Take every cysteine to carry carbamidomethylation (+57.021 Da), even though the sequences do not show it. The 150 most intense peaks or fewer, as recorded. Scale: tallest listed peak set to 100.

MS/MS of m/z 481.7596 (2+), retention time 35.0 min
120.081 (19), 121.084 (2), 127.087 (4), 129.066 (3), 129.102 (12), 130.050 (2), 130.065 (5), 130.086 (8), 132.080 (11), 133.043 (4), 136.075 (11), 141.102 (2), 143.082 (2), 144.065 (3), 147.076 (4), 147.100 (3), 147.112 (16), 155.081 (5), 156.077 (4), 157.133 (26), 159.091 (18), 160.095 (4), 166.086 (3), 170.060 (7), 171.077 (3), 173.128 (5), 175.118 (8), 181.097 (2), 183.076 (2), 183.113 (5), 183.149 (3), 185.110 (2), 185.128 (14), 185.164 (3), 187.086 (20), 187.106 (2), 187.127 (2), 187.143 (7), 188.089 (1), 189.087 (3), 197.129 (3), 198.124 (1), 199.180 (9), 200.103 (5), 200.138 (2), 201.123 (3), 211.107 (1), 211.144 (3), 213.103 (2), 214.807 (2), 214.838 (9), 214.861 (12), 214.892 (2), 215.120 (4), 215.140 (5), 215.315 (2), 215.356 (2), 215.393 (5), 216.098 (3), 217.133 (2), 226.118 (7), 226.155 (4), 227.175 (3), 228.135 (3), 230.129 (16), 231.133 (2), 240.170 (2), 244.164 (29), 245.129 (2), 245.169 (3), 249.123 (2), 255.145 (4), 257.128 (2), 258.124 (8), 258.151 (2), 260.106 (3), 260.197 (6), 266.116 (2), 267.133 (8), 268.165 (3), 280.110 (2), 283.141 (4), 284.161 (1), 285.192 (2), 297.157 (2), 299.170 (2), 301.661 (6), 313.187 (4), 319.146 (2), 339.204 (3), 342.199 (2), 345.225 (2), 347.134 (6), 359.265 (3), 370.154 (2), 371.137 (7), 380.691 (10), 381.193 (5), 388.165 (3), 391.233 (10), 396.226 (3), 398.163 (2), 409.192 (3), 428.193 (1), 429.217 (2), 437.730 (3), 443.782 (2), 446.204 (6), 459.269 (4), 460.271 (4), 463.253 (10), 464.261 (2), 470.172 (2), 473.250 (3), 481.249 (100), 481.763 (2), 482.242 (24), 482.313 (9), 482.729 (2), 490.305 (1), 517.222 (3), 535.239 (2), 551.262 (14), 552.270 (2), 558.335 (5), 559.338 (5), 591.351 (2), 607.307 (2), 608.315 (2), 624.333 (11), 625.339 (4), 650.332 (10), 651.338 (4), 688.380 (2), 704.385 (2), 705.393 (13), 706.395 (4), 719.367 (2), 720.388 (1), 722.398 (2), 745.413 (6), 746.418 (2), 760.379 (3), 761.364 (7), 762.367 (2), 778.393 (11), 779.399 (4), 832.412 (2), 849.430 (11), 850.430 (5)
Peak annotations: y_1 (147.112), y_2 (244.164), y_3 (391.233), y_4 (551.262), y_5 (650.332), y_6 (778.393), y_7 (849.430), b_2 (185.128), b_3 (313.187), y_1-H2O (129.102), y_1-NH3 (130.086), y_2-H2O (226.155), y_6-NH3 (761.364), y_7-NH3 (832.412), a_2 (157.133), a_3 (285.192), precursor-NH3++ (473.250), internal AQV (299.170), internal QVC (388.165), imm(F) (120.081), imm(C(cam)) (133.043), imm(F) iso1 (121.084), y_2 iso1 (245.169), y_4 iso1 (552.270), y_5 iso1 (651.338), y_6-NH3 iso1 (762.367), y_6 iso1 (779.399), y_7 iso1 (850.430)
Call: LAQVCFPK (secure, 99%)
PTMs: only the fixed ones; Mass error: -0.9 ppm; Matched intensity: 27%; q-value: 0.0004; Source protein: Mucin-2 (Fcgbpl1, E9PVG8); Position in protein: 2058-2065; Species: Mus musculus; Observed mass: 961.505 Da

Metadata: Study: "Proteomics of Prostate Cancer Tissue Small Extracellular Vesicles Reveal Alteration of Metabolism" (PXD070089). The sample was prepared from Mus musculus. Sample details: material: prostate tissue small extracellular vesicles; extract: ultracentrifugation with iodixanol density cushion. Digestion of the proteins employed trypsin. How were the spectra acquired? On Q Exactive HF, using HCD.